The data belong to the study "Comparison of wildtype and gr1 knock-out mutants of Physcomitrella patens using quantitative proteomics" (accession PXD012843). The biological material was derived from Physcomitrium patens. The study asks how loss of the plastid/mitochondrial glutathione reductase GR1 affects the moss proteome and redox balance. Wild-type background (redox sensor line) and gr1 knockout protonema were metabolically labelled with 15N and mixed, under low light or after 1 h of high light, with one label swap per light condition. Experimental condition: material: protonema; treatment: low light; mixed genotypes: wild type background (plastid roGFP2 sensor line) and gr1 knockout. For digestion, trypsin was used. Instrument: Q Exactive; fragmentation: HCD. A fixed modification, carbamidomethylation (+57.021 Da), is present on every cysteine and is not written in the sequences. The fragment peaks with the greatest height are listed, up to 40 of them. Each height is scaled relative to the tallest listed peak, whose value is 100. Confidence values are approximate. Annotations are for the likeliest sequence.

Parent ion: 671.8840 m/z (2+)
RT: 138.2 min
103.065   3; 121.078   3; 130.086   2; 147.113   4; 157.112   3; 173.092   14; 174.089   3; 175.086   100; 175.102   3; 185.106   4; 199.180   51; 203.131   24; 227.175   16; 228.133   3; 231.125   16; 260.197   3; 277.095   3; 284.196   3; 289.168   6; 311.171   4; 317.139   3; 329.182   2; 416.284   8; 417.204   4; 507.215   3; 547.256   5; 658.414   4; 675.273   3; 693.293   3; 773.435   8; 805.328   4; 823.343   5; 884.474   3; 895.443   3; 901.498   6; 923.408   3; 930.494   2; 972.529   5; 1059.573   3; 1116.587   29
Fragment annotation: y1 +K = 147.113, y2 +I = 260.197, y4 +GV = 416.284, y6 +IE = 658.414, y7 +D = 773.435, y8 +Q = 901.498, y9 +A = 972.529, y10 +S = 1059.573, y11 +G = 1116.587, b2 +LL = 227.175, b3 +G = 284.196, y1-NH3 = 130.086, y8-NH3 = 884.474, a2 = 199.180, int. LGSA = 329.182
Best match: LLGSAQDIEGVIK
Conf.: 99%
Modified residues: none
Chemical formula: C59H103N15O20
Calculated monoisotopic mass: 1341.7504 Da
Matched intensity: 39%
Order taken from the database: I8-E9, G10-V11